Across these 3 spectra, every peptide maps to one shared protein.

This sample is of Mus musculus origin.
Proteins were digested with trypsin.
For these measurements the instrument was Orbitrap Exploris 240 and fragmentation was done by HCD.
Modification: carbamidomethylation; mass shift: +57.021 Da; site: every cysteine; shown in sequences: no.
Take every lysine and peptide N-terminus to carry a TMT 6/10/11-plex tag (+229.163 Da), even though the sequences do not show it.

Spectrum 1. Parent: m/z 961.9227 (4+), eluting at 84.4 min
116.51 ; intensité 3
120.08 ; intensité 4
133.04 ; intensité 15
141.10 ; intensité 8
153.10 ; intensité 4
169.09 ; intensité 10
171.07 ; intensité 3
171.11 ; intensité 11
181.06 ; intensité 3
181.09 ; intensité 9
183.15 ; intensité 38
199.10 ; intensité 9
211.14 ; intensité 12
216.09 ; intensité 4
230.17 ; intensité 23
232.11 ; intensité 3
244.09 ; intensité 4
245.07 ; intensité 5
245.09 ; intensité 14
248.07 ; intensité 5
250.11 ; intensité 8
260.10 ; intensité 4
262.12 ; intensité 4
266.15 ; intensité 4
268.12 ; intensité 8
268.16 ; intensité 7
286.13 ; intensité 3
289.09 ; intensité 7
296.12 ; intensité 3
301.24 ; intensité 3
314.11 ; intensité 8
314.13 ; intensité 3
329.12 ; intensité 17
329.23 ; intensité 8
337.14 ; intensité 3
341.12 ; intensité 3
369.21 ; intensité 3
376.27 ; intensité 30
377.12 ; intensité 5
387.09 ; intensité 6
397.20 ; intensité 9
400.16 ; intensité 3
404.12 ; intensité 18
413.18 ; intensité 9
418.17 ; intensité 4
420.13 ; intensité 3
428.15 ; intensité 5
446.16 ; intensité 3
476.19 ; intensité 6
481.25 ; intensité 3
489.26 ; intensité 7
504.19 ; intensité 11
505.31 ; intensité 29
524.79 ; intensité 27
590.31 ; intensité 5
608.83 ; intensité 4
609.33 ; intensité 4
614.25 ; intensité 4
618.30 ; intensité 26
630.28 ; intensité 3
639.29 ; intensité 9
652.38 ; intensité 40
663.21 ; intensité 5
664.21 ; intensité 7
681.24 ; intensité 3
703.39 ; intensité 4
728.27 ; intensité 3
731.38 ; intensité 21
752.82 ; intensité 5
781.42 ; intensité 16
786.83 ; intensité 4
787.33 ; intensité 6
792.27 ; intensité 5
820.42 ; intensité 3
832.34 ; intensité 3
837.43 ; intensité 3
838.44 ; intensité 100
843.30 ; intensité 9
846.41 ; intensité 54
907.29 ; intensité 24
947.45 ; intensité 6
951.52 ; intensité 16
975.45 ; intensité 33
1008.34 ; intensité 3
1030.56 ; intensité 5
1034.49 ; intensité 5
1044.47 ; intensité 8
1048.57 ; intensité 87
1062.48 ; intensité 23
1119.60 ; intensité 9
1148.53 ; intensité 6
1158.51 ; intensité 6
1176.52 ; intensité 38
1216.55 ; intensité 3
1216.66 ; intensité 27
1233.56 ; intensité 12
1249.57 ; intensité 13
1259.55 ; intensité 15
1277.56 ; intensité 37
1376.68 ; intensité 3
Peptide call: VCELDESNTPM(ox)CVCQDPTSCPAPIGEFEK
Posterior probability: 99%
Not ruled out: none
Ion assignments:
- y_1, 376.27
- y_2, 505.31
- y_3, 652.38
- y_4, 781.42
- y_5, 838.44
- y_6, 951.52
- y_7, 1048.57
- y_7++, 524.79
- y_8, 1119.60
- y_9, 1216.66
- y_9++, 608.83
- y_10, 1376.68
- b_1, 329.23
- b_2, 489.26
- b_3, 618.30
- b_4, 731.38
- b_5, 846.41
- b_6, 975.45
- b_7, 1062.48
- b_8, 1176.52
- b_9, 1277.56
- y_5-H2O, 820.42
- y_7-H2O, 1030.56
- b_7-H2O, 1044.47
- b_8-H2O, 1158.51
- b_9-H2O, 1259.55
- a_1, 301.24
- a_3, 590.31
- a_4, 703.39
- a_6, 947.45
- a_7, 1034.49
- a_8, 1148.53
- a_9, 1249.57
- int. PA-CO, 141.10
- int. PA, 169.09
- int. IG, 171.11
- int. TP-H2O, 181.09
- int. PI-CO, 183.15
- int. TP, 199.10
- int. PI, 211.14
- int. NT, 216.09
- int. CV-CO, 232.11
- int. QD, 244.09
- int. DE, 245.07
- int. PM(ox), 245.09
- int. SC, 248.07
- int. CV, 260.10
- int. PAP, 266.15
- int. PTS-H2O, 268.12
- int. PIG, 268.16
- int. PTS, 286.13
- int. CQ, 289.09
- int. DPT-H2O, 296.12
- int. DPT, 314.13
- int. CPA, 329.12
- int. PIGE, 397.20
- int. CQD, 404.12
- int. CVC, 420.13
- int. PTSC, 446.16
- int. PM(ox)CV, 504.19
- int. PTSCPA, 614.25
- int. PM(ox)CVC, 664.21
- int. PM(ox)CVCQ, 792.27
- immonium F, 120.08
- immonium C(cam), 133.04
- whole tag, 230.17
- y_9++ M+1, 609.33

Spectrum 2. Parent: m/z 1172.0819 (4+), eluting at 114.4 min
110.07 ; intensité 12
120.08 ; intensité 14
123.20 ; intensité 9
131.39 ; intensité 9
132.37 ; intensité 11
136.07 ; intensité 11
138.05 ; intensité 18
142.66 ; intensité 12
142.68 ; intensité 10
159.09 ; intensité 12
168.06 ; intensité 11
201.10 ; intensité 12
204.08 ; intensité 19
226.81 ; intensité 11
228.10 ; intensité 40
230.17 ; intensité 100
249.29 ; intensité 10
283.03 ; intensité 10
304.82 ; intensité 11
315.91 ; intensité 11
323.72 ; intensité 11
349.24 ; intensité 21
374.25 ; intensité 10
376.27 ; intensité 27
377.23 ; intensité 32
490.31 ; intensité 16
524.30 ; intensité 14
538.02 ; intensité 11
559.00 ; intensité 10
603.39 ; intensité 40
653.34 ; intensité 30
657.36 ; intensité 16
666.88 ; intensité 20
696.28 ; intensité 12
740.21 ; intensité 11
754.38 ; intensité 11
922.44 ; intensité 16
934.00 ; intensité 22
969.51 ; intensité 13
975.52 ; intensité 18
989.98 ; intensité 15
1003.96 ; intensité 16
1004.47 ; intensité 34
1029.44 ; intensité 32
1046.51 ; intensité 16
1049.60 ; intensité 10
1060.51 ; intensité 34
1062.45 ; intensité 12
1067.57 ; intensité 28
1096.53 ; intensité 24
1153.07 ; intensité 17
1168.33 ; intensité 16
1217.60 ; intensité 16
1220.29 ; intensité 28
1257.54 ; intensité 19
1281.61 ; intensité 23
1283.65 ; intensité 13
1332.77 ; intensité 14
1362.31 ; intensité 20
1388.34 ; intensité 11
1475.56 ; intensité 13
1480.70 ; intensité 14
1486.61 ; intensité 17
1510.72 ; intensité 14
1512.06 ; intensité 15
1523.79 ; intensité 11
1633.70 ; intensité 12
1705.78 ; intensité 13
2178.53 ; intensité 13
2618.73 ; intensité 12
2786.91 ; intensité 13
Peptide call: FFETCDLDNDKYIALEEWAGCFGIKEQDINK
Posterior probability: 99%
Not ruled out: none
Ion assignments:
- y_1, 376.27
- y_2, 490.31
- y_3, 603.39
- y_6, 975.52
- y_7, 1332.77
- y_7++, 666.88
- y_12++, 934.00
- y_13++, 969.51
- y_18++, 1283.65
- b_1, 377.23
- b_2, 524.30
- b_3, 653.34
- b_4, 754.38
- b_6, 1029.44
- b_8, 1257.54
- b_10, 1486.61
- b_11++, 922.44
- b_12++, 1003.96
- b_13++, 1060.51
- b_17++, 1281.61
- a_1, 349.24
- immonium F, 120.08
- immonium Y, 136.07
- immonium W, 159.09
- whole tag, 230.17
- b_12++ M+1, 1004.47

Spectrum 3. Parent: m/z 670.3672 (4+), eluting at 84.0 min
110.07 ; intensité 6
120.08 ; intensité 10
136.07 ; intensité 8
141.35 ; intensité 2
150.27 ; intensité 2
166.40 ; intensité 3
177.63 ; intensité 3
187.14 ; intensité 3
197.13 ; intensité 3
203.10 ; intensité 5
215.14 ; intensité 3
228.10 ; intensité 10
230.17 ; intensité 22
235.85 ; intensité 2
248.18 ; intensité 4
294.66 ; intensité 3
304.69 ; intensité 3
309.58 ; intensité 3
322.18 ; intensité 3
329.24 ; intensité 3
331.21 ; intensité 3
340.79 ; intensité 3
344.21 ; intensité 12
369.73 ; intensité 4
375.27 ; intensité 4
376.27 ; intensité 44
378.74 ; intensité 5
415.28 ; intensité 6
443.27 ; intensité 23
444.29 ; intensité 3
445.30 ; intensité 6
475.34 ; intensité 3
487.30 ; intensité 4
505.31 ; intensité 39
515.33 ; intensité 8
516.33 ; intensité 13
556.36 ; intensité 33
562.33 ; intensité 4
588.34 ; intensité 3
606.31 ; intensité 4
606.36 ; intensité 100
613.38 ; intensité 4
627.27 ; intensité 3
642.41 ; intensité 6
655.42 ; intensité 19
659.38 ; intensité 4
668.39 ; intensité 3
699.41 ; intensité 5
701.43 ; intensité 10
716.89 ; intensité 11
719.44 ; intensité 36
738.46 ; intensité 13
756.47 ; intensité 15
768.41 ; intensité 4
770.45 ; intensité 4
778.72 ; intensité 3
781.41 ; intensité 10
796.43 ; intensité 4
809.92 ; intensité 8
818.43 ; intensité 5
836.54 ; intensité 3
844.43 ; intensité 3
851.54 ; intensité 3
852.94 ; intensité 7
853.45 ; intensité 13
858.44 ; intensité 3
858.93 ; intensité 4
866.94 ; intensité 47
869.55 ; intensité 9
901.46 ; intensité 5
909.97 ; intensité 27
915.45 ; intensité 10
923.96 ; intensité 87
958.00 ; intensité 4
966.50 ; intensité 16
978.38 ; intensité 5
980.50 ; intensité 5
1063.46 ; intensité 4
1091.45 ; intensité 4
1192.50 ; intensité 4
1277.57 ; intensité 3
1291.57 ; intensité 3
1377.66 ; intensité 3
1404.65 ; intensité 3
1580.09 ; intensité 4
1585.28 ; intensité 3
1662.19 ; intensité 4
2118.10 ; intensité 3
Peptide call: NVLVTLYERDEGNNLLTEK
Posterior probability: 99%
Not ruled out: none
Ion assignments:
- y_1, 376.27
- y_2, 505.31
- y_3, 606.36
- y_4, 719.44
- b_1, 344.21
- b_2, 443.27
- b_3, 556.36
- b_4, 655.42
- b_5, 756.47
- b_6, 869.55
- b_9++, 659.38
- b_10++, 716.89
- b_11++, 781.41
- b_12++, 809.92
- b_13++, 866.94
- b_14++, 923.96
- b_15++, 980.50
- y_2-H2O, 487.30
- y_3-H2O, 588.34
- y_4-H2O, 701.43
- b_5-H2O, 738.46
- b_6-H2O, 851.54
- b_13-NH3++, 858.44
- b_14-NH3++, 915.45
- a_2, 415.28
- int. TL-CO, 187.14
- int. TL-H2O, 197.13
- int. TL, 215.14
- immonium Y, 136.07
- whole tag, 230.17
- b_13-NH3++ M+1, 858.93

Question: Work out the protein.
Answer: SPARC (Sparc, P07214).

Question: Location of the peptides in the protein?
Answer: VCELDESNTPMCVCQDPTSCPAPIGEFEK (81-109), NVLVTLYERDEGNNLLTEK (172-190), FFETCDLDNDKYIALEEWAGCFGIKEQDINK (268-298).

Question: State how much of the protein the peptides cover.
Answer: Sequence coverage is 26% (79 of 302 residues).